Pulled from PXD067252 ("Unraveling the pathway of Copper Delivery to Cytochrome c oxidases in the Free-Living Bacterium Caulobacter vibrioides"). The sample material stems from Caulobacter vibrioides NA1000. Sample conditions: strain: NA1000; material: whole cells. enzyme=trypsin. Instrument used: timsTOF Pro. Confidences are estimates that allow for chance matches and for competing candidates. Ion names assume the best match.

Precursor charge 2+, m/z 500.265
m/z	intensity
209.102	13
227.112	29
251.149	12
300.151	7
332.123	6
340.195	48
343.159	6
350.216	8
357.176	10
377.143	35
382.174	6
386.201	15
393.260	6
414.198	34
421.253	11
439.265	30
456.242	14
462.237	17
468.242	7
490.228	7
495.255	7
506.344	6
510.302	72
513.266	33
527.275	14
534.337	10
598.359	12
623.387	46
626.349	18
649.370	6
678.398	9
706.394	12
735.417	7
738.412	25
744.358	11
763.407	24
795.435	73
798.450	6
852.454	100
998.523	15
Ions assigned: 209.102 [y2-H2O], 227.112 [y2], 251.149 [internal-IH], 340.195 [y3], 343.159 [internal-GGDL], 350.216 [internal-VIH], 357.176 [internal-GDLA], 377.143 [b4], 421.253 [y4-H2O], 439.265 [y4], 462.237 [a5], 490.228 [b5], 510.302 [y5], 623.387 [y6], 738.412 [y7], 795.435 [y8], 852.454 [y9]
Ranking:
  FGGDLAVIHA: 0.99
Modified residues: none | Molecular formula: C46H70N12O13 | Calculated monoisotopic mass: 998.5185 Da | Matched intensity: 65% | Taxon: Caulobacter vibrioides | Termini: one end was not made by the enzyme | Order not fixed by the main ion series: H9-A10